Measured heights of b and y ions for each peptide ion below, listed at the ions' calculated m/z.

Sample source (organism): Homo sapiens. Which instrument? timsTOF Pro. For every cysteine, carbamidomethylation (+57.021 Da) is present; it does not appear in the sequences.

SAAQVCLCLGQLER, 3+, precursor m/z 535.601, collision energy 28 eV
mz:304.162 ab:271 = y2 | mz:358.172 ab:367 = b4 | mz:417.246 ab:346 = y3 | mz:438.224 ab:254 = y7++ | mz:457.241 ab:404 = b5 | mz:545.304 ab:425 = y4 | mz:602.326 ab:1000 = y5 | mz:617.271 ab:400 = b6 |
mz:624.315 ab:238 = y10++ | mz:715.410 ab:546 = y6 | mz:730.355 ab:254 = b7 | mz:875.440 ab:279 = y7 | mz:988.524 ab:183 = y8 | mz:1148.555 ab:329 = y9

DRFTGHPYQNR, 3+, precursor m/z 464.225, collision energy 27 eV
mz:417.220 ab:533 = y3 | mz:520.251 ab:667 = b4 | mz:577.273 ab:900 = b5 | mz:580.284 ab:1000 = y4 | mz:677.337 ab:611 = y5

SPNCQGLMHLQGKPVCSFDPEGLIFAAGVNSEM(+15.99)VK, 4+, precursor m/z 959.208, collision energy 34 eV
mz:246.181 ab:654 = y2 | mz:440.216 ab:393 = y8++ | mz:475.734 ab:916 = y9++ | mz:513.218 ab:776 = b9++ | mz:522.259 ab:617 = y4 | mz:584.787 ab:636 = y11++ | mz:587.224 ab:645 = b5 | mz:609.291 ab:682 = y5 |
mz:641.329 ab:991 = y12++ | mz:723.334 ab:822 = y6 | mz:726.348 ab:617 = b13++ | mz:757.330 ab:804 = b7 | mz:822.403 ab:187 = y7 | mz:824.408 ab:1000 = b15++ | mz:839.429 ab:654 = y16++ | mz:879.424 ab:477 = y8 |
mz:896.943 ab:551 = y17++ | mz:947.940 ab:318 = b17++ | mz:950.461 ab:738 = y9 | mz:1021.474 ab:495 = b18++ | mz:1021.498 ab:243 = y10 | mz:1025.429 ab:421 = b9 | mz:1168.567 ab:514 = y11 | mz:1220.546 ab:402 = b22++ |
mz:1277.088 ab:486 = b23++ | mz:1281.651 ab:935 = y12 | mz:1333.630 ab:991 = b24++

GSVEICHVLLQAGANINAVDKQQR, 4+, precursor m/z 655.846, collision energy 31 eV
mz:280.169 ab:482 = y4++ | mz:373.172 ab:348 = b4 | mz:431.236 ab:594 = y3 | mz:498.253 ab:366 = b9++ | mz:536.299 ab:438 = y9++ | mz:559.331 ab:281 = y4 | mz:593.320 ab:424 = y10++ | mz:628.839 ab:371 = y11++ |
mz:654.342 ab:447 = b12++ | mz:657.350 ab:893 = y12++ | mz:674.358 ab:317 = y5 | mz:682.853 ab:344 = b13++ | mz:692.868 ab:1000 = y13++ | mz:756.898 ab:625 = y14++ | mz:773.426 ab:94 = y6 | mz:775.393 ab:228 = b15++ |
mz:783.345 ab:348 = b7 | mz:813.440 ab:513 = y15++ | mz:831.935 ab:89 = b16++ | mz:844.464 ab:214 = y7 | mz:869.982 ab:348 = y16++ | mz:882.414 ab:241 = b8 | mz:958.506 ab:375 = y8 | mz:988.045 ab:544 = y18++ |
mz:995.498 ab:344 = b9 | mz:1071.591 ab:161 = y9 | mz:1108.582 ab:214 = b10 | mz:1185.633 ab:245 = y10 | mz:1236.641 ab:219 = b11

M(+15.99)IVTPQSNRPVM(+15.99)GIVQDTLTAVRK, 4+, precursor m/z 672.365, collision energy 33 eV
mz:261.127 ab:576 = b2 | mz:360.195 ab:354 = b3 | mz:402.282 ab:677 = y3 | mz:452.267 ab:652 = y8++ | mz:461.243 ab:1000 = b4 | mz:473.319 ab:607 = y4 | mz:574.367 ab:456 = y5 | mz:622.372 ab:209 = y11++ |
mz:687.451 ab:500 = y6 | mz:722.358 ab:209 = b13++ | mz:778.900 ab:759 = b14++ | mz:788.499 ab:386 = y7 | mz:822.461 ab:456 = y15++ | mz:903.526 ab:316 = y8 | mz:957.533 ab:380 = y17++ | mz:1031.584 ab:304 = y9 |
mz:1065.078 ab:411 = y19++

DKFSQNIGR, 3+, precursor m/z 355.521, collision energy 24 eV
mz:232.140 ab:622 = y2 | mz:345.224 ab:878 = y3 | mz:391.198 ab:1000 = b3 | mz:459.267 ab:378 = y4 | mz:478.230 ab:487 = b4 | mz:587.326 ab:338 = y5 | mz:720.331 ab:561 = b6

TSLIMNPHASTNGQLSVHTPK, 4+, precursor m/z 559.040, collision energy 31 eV
mz:244.166 ab:657 = y2 | mz:334.690 ab:754 = y6++ | mz:482.272 ab:657 = y4 | mz:483.247 ab:649 = b9++ | mz:546.296 ab:597 = b5 | mz:577.287 ab:560 = b11++ | mz:581.341 ab:604 = y5 | mz:668.373 ab:806 = y6 |
mz:670.352 ab:769 = y13++ | mz:738.881 ab:478 = y14++ | mz:781.457 ab:1000 = y7 | mz:844.429 ab:75 = y16++ | mz:909.949 ab:313 = y17++ | mz:966.537 ab:157 = y9 | mz:1080.580 ab:627 = y10 | mz:1268.659 ab:664 = y12